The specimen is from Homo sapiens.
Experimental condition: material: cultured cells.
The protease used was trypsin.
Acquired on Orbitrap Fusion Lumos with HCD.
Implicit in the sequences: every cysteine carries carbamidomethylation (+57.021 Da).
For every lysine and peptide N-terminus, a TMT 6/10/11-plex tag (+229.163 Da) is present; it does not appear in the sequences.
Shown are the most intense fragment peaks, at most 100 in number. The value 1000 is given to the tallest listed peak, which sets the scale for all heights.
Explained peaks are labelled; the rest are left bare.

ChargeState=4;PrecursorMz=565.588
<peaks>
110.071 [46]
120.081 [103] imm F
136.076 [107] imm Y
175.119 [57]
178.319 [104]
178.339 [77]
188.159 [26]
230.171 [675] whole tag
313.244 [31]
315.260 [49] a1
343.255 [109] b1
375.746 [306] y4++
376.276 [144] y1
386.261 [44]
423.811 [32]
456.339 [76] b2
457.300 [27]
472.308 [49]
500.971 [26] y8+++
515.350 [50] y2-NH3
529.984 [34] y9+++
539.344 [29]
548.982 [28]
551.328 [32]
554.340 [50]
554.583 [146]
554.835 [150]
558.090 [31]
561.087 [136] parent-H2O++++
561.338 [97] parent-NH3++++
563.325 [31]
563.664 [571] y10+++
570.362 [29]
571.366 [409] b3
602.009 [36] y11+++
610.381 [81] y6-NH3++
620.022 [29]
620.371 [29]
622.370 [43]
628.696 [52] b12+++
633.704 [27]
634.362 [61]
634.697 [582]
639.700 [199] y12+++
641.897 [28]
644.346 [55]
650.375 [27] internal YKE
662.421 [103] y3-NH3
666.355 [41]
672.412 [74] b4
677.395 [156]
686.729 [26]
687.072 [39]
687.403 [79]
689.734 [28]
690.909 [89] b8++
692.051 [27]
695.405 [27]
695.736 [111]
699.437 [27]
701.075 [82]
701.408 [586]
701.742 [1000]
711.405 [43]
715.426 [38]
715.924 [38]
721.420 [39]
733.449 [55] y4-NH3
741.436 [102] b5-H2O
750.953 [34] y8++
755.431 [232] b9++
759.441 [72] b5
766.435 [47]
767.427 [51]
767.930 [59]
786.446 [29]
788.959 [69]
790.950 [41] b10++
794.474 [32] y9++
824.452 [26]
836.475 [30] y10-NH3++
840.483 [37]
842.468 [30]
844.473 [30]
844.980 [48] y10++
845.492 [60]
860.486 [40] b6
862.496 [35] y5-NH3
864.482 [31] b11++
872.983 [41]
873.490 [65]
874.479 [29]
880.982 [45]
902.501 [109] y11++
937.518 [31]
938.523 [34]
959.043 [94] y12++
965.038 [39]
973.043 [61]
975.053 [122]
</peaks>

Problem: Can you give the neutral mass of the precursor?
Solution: The m/z less the proton mass (1.00728), all multiplied by 4, is 2258.323 Da.

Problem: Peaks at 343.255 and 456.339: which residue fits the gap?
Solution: A gap of 113.084 fits leucine or isoleucine (L/I), residue mass 113.084.

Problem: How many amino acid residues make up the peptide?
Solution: The peptide has 13 residues.

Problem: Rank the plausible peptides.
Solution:
1) LLDTSTYKEAFRK (prob. 0.99)